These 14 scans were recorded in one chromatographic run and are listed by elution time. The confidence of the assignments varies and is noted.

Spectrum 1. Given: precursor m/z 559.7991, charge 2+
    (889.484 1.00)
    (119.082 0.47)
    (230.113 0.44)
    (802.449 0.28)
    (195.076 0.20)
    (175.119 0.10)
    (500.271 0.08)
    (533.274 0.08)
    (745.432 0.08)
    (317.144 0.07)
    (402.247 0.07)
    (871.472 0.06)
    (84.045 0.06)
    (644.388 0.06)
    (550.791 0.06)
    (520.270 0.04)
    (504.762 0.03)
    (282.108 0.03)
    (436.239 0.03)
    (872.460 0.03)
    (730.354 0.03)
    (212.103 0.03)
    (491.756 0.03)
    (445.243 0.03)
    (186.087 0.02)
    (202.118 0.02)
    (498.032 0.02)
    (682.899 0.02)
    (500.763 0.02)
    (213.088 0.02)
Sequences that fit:
#1 TQSGTK(+114.04)NLR	0.99
Precursor mass error: -0.3 ppm
Taxon: Mus musculus
Precursor neutral mass: 1117.584 Da
Order not fixed by the main ion series: T1-Q2, N7-L8
Fragment ions:
175.119,y1
402.247,y3
644.388,y4
745.432,y5
802.449,y6
889.484,y7
445.243,y7^2
230.113,b2
317.144,b3
871.472,y7-H2O
872.460,y7-NH3
436.239,y7-H2O^2
500.271,y8-H2O^2
500.763,y8-NH3^2
212.103,b2-H2O
213.088,b2-NH3
202.118,a2
550.791,precursor-H2O^2
84.045,imm Q-NH3

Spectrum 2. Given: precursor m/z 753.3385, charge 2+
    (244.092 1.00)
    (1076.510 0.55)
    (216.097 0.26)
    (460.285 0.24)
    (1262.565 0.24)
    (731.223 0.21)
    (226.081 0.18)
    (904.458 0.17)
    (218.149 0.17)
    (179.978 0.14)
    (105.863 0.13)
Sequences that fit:
#1 NEGEGDSEEVK(+114.04)AK	0.90
Precursor mass error: -1.1 ppm
Taxon: Mus musculus
Precursor neutral mass: 1504.662 Da
Order not fixed by the main ion series: N1-E2, G3-E4, G5-D6, S7-V10, A12-K13
Fragment ions:
218.149,y2
460.285,y3
904.458,y7
1076.510,y9
1262.565,y11
244.092,b2
226.081,b2-H2O
216.097,a2

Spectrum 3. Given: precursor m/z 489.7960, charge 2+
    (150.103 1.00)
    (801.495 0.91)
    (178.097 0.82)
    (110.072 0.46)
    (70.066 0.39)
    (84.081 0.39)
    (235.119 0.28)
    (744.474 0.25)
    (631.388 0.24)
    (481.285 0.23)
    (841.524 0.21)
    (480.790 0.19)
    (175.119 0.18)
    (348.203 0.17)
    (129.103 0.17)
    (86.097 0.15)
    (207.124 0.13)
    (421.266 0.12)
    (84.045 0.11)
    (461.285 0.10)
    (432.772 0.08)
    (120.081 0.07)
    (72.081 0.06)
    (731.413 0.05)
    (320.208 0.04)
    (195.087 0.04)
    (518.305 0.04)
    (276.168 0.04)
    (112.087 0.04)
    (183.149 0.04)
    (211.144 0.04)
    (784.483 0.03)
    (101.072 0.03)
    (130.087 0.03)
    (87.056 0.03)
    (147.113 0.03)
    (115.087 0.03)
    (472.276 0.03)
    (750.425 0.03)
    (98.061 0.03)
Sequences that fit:
#1 HPLLSQKR	0.99
Precursor mass error: +0.4 ppm
Taxon: Mus musculus
Precursor neutral mass: 977.577 Da
Order not fixed by the main ion series: S5-K7
Fragment ions:
175.119,y1
518.305,y4
631.388,y5
744.474,y6
841.524,y7
421.266,y7^2
235.119,b2
348.203,b3
461.285,b4
207.124,a2
320.208,a3
480.790,precursor-H2O^2
481.285,precursor-NH3^2
183.149,int. PL-CO
211.144,int. PL
70.066,imm P
84.045,imm Q-NH3
84.081,imm K-NH3
86.097,imm L/I
101.072,imm Q
110.072,imm H
112.087,imm R-NH3

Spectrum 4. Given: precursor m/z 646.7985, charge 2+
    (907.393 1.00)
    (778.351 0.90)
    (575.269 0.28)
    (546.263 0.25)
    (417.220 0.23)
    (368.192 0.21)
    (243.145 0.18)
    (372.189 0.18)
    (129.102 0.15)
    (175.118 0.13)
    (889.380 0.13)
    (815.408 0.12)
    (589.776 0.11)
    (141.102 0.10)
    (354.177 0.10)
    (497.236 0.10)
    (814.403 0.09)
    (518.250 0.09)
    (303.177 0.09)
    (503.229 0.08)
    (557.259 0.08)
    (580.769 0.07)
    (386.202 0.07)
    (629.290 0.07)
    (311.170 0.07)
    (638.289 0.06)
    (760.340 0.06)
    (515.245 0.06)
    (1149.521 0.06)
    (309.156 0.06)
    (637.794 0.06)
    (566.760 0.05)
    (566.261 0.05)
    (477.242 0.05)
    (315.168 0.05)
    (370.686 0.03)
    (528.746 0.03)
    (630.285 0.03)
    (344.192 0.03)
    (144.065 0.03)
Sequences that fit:
#1 (+42.01)-TK(+114.04)EMTENQR	0.99
Precursor mass error: -0.2 ppm
Taxon: Mus musculus
Precursor neutral mass: 1291.582 Da
Order not fixed by the main ion series: M4-T5
Fragment ions:
175.118,y1
303.177,y2
417.220,y3
546.263,y4
778.351,y6
907.393,y7
1149.521,y8
575.269,y8^2
144.065,b1
386.202,b2
515.245,b3
630.285,y5-NH3
760.340,y6-H2O
889.380,y7-H2O
566.261,y8-H2O^2
566.760,y8-NH3^2
368.192,b2-H2O
497.236,b3-H2O
637.794,precursor-H2O^2
638.289,precursor-NH3^2
344.192,int. K(+114.04)E-CO
354.177,int. K(+114.04)E-H2O
372.189,int. K(+114.04)E
503.229,int. K(+114.04)EM

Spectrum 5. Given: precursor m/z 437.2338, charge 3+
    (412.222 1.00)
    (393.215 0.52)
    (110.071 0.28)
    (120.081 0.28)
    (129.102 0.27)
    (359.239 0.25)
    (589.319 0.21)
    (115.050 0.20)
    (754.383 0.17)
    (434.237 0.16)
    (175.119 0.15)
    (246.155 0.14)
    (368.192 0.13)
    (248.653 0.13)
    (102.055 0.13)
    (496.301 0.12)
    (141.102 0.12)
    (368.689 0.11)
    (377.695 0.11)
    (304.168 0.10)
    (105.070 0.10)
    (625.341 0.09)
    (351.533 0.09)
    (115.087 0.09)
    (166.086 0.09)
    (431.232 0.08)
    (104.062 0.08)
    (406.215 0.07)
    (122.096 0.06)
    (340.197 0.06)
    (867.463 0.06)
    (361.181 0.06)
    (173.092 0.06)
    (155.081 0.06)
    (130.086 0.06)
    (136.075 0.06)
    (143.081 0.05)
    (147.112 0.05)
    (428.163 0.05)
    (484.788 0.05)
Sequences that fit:
#1 EAK(+114.04)IEEHLAR	0.99
Precursor mass error: +0.7 ppm
Taxon: Mus musculus
Precursor neutral mass: 1308.680 Da
Order not fixed by the main ion series: E1-K3
Fragment ions:
175.119,y1
246.155,y2
359.239,y3
496.301,y4
248.653,y4^2
625.341,y5
754.383,y6
377.695,y6^2
867.463,y7
434.237,y7^2
304.168,y5-H2O^2
368.689,y6-H2O^2
102.055,a1
173.092,a2
431.232,precursor-H2O^3
110.071,imm H

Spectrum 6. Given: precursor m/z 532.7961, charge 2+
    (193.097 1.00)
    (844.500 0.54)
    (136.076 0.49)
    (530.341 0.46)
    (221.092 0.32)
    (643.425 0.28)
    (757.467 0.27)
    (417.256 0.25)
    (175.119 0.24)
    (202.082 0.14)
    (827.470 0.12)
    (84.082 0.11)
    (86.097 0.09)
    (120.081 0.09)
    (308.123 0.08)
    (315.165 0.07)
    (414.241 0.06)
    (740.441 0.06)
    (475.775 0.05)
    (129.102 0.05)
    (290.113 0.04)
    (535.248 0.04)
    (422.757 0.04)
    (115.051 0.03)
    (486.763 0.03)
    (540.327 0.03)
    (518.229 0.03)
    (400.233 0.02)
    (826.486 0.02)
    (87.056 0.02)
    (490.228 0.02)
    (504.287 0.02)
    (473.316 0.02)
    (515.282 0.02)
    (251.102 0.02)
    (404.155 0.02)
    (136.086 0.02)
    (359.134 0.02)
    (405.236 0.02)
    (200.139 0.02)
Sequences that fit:
#1 GYSNLLK(+114.04)R	0.99
Precursor mass error: +0.2 ppm
Taxon: Mus musculus
Precursor neutral mass: 1063.578 Da
Order not fixed by the main ion series: none
Fragment ions:
175.119,y1
417.256,y2
530.341,y3
643.425,y4
757.467,y5
844.500,y6
422.757,y6^2
504.287,y7^2
221.092,b2
308.123,b3
535.248,b5
400.233,y2-NH3
740.441,y5-NH3
826.486,y6-H2O
827.470,y6-NH3
414.241,y6-NH3^2
290.113,b3-H2O
404.155,b4-H2O
518.229,b5-NH3
193.097,a2
202.082,int. SN
251.102,int. YS
315.165,int. SNL
86.097,imm L/I
87.056,imm N
136.076,imm Y

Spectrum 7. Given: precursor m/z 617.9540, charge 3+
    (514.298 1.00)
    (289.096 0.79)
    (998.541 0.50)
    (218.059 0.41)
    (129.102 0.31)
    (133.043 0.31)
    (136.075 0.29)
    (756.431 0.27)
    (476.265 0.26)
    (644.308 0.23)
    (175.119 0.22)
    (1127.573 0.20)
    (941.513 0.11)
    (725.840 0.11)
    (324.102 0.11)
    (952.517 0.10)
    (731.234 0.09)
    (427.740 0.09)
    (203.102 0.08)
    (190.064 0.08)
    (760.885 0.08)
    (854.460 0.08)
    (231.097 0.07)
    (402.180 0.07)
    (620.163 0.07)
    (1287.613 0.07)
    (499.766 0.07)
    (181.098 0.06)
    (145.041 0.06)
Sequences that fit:
#1 C(+57.02)GALYC(+57.02)EGGQK(+114.04)PLER	0.99
Precursor mass error: -0.1 ppm
Taxon: Mus musculus
Precursor neutral mass: 1850.840 Da
Order not fixed by the main ion series: C1-G2, G9-Q10, P12-E14
Fragment ions:
175.119,y1
514.298,y4
756.431,y5
941.513,y7
998.541,y8
1127.573,y9
1287.613,y10
644.308,y10^2
725.840,y11^2
218.059,b2
289.096,b3
402.180,b4
133.043,a1
190.064,a2
324.102,int. YC(+57.02)
136.075,imm Y

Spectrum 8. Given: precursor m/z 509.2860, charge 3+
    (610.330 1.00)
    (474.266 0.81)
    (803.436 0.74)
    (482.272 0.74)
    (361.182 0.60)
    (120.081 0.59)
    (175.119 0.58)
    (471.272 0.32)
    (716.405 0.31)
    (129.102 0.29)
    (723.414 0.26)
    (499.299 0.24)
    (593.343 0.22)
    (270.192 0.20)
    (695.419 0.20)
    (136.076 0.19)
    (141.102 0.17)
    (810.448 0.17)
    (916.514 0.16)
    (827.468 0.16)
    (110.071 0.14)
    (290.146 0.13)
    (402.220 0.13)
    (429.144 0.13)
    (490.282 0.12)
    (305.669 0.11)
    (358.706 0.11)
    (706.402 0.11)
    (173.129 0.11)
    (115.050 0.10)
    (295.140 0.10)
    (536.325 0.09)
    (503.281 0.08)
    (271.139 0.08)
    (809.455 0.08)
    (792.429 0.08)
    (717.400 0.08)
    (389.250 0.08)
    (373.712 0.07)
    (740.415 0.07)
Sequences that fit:
#1 RLPDQLSK(+114.04)LADR	0.99
Precursor mass error: -0.7 ppm
Taxon: Mus musculus
Precursor neutral mass: 1524.836 Da
Order not fixed by the main ion series: R1-L2, P3-D4
Fragment ions:
175.119,y1
290.146,y2
361.182,y3
474.266,y4
716.405,y5
358.706,y5^2
803.436,y6
402.220,y6^2
916.514,y7
270.192,b2
482.272,b4
610.330,b5
305.669,b5^2
723.414,b6
810.448,b7
792.429,b7-H2O
695.419,a6
503.281,precursor-H2O^3

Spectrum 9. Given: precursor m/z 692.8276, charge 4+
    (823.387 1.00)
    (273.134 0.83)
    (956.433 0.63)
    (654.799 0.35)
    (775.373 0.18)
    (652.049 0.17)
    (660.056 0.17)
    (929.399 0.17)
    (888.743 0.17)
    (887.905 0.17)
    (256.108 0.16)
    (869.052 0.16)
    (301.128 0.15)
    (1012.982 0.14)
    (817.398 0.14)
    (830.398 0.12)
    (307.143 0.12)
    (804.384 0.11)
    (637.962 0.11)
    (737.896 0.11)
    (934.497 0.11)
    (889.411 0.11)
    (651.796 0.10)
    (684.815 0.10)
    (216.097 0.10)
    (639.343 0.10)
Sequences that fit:
#1 NWGSGEILHDTLHHK(+114.04)ATSDFTC(+57.02)K	0.90
Precursor mass error: +1.5 ppm
Taxon: Mus musculus
Precursor neutral mass: 2767.281 Da
Order not fixed by the main ion series: N1-W2, G5-I7, T11-H13, H14-K15, A16-T21, C22-K23
Fragment ions:
307.143,y2
929.399,y8
654.799,y10^2
830.398,y13^2
887.905,y14^2
956.433,y15^2
637.962,y15^3
1012.982,y16^2
775.373,y19^3
804.384,y20^3
823.387,y21^3
301.128,b2
273.134,a2

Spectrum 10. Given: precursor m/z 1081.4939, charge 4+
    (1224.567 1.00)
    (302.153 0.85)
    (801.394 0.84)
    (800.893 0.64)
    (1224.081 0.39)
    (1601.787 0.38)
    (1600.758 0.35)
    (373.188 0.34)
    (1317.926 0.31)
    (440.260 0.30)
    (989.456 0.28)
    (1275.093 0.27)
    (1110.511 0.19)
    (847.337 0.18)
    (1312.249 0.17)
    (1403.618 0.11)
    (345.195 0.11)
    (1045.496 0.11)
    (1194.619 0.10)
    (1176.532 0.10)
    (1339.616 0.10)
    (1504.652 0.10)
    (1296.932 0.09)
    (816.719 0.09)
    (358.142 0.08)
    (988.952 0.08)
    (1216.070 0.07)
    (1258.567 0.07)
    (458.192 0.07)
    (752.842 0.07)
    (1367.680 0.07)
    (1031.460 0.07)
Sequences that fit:
#1 MGLAPSSGEK(+114.04)LAM(+15.99)DQETPMEISSSDPHGDQQENAALPAPR	0.50
#2 MGLAPSSGEK(+114.04)LAMDQETPM(+15.99)EISSSDPHGDQQENAALPAPR	0.10
#3 anything else	0.40
Too few site-determining ions to place the modification firmly.
Precursor neutral mass: 4321.946 Da
Fragment ions (top candidate):
440.260,y4
1194.619,y11
800.893,y15^2
988.952,y19^2
1045.496,y20^2
302.153,b3
373.188,b4
345.195,a4
358.142,int. PME
801.394,y15^2 13C

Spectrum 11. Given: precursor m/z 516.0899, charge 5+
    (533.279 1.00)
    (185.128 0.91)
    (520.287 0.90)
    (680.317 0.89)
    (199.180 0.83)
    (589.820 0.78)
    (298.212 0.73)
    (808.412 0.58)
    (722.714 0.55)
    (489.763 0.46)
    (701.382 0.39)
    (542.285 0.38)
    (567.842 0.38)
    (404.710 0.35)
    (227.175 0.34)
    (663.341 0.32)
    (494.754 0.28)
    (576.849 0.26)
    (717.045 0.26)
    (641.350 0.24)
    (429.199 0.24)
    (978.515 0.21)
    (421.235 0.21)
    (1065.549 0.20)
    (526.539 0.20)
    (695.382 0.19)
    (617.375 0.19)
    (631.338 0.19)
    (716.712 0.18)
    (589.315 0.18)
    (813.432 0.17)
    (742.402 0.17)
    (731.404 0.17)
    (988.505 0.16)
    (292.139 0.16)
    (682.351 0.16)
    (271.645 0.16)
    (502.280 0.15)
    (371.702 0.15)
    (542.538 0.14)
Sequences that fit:
#1 ALLLPGHHLVTVM(+15.99)LSGIKC(+57.02)PTFR	0.99
Precursor mass error: +0.0 ppm
Taxon: Mus musculus
Precursor neutral mass: 2575.413 Da
Order not fixed by the main ion series: A1-L2, P5-L9, V10-T11, G16-I17, P20-R23
Fragment ions:
520.287,y4
680.317,y5
808.412,y6
404.710,y6^2
978.515,y8
489.763,y8^2
1065.549,y9
533.279,y9^2
589.820,y10^2
663.341,y11^2
542.285,y14^3
722.714,y19^3
185.128,b2
298.212,b3
576.849,b11^2
502.280,y4-H2O
631.338,y11-CH4SO^2
567.842,b11-H2O^2
617.375,b12-H2O^2
199.180,int. LL-CO
227.175,int. LL
292.139,int. PGH
429.199,int. PGHH
641.350,int. PGHHLV

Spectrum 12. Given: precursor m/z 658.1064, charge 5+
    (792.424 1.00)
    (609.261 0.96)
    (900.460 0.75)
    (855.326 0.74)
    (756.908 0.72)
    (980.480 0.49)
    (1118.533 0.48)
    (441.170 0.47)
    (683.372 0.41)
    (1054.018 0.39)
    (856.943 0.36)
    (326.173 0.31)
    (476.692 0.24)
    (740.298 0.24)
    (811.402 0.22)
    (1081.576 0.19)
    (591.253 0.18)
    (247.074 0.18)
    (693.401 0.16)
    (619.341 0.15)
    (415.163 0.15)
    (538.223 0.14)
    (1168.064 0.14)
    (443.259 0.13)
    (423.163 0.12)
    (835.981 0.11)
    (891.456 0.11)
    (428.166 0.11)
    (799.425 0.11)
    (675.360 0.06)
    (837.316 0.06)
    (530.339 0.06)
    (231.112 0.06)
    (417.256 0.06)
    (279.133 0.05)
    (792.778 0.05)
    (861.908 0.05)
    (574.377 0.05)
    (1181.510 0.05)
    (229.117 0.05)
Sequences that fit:
#1 SHTDPAMDPVEFC(+57.02)SEAFQRPYQYLK(+114.04)R	0.99
Precursor mass error: -0.5 ppm
Taxon: Mus musculus
Precursor neutral mass: 3285.496 Da
Order not fixed by the main ion series: S1-D4, P20-Q22, K25-R26
Fragment ions:
417.256,y2
530.339,y3
693.401,y4
1081.576,y7
619.341,y8^2
683.372,y9^2
756.908,y10^2
792.424,y11^2
856.943,y12^2
900.460,y13^2
980.480,y14^2
1054.018,y15^2
1118.533,y16^2
1168.064,y17^2
811.402,y18^3
441.170,b4
538.223,b5
609.261,b6
740.298,b7
855.326,b8
428.166,b8^2
476.692,b9^2
891.456,y13-H2O^2
423.163,b4-H2O
591.253,b6-H2O
837.316,b8-H2O
229.117,int. VE
247.074,int. MD
326.173,int. PVE
415.163,int. DPAM

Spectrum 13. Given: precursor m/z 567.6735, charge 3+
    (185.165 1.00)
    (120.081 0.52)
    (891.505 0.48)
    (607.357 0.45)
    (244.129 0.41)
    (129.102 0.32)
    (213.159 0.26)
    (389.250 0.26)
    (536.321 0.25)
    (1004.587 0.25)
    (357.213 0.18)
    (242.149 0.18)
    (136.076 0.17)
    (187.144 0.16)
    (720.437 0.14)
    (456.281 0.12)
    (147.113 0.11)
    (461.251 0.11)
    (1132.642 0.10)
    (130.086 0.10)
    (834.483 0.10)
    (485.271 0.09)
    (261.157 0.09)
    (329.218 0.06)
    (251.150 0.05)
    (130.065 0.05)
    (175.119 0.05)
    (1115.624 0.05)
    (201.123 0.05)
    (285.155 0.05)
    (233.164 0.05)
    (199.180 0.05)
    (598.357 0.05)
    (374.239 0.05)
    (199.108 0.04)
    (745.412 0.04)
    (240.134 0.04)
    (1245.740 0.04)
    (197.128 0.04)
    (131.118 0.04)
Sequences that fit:
#1 VISGVLQLGNIAFK(+114.04)K	0.99
Precursor mass error: +0.1 ppm
Taxon: Mus musculus
Precursor neutral mass: 1699.999 Da
Order not fixed by the main ion series: V1-I2, S3-G4
Fragment ions:
147.113,y1
389.250,y2
536.321,y3
607.357,y4
720.437,y5
834.483,y6
891.505,y7
1004.587,y8
1132.642,y9
1245.740,y10
213.159,b2
357.213,b4
456.281,b5
129.102,y1-H2O
130.086,y1-NH3
1115.624,y9-NH3
185.165,a2
329.218,a4
201.123,int. IS
242.149,int. LQ
244.129,int. SGV
285.155,int. LGN
461.251,int. AFK(+114.04)
120.081,imm F

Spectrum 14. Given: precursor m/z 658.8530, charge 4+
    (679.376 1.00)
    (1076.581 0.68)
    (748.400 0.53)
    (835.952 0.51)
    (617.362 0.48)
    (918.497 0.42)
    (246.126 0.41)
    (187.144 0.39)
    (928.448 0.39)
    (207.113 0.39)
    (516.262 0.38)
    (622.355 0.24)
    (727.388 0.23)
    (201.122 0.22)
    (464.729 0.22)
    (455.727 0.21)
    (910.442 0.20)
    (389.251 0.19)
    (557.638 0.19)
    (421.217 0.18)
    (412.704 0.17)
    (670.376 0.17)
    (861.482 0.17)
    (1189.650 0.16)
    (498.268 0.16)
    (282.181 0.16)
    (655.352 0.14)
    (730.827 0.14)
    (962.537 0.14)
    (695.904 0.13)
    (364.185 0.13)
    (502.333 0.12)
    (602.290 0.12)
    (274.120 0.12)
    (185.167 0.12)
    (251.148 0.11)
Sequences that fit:
#1 C(+57.02)LKPDINSISFPALGTGLMDLK(+114.04)K	0.99
Precursor mass error: +2.5 ppm
Taxon: Mus musculus
Precursor neutral mass: 2631.383 Da
Order not fixed by the main ion series: C1-L2, K3-I6, I9-F11, P12-A13, G15-T16, K22-K23
Fragment ions:
389.251,y2
502.333,y3
617.362,y4
748.400,y5
861.482,y6
918.497,y7
1076.581,y9
1189.650,y10
679.376,y12^2
274.120,b2
727.388,b6
421.217,b7^2
928.448,b8
464.729,b8^2
670.376,y12-H2O^2
412.704,b7-NH3^2
910.442,b8-H2O
455.727,b8-H2O^2
246.126,a2
201.122,int. SI
282.181,int. PAL
602.290,int. MDLK(+114.04)

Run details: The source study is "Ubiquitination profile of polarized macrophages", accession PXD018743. Species sampled: Mus musculus. Urea lysis, DTT reduction, iodoacetamide alkylation, trypsin digestion, C18 desalting, K-ε-GG antibody enrichment (PTMScan); nanoLC on 30 cm C18 column, Q Exactive Plus data-dependent top 10, positive mode. Experimental condition: material: macrophages; treatment: lipopolysaccharide; extract: K-ε-GG ubiquitin remnant peptide enrichment. For digestion, trypsin was used. How were the ions fragmented? By HCD.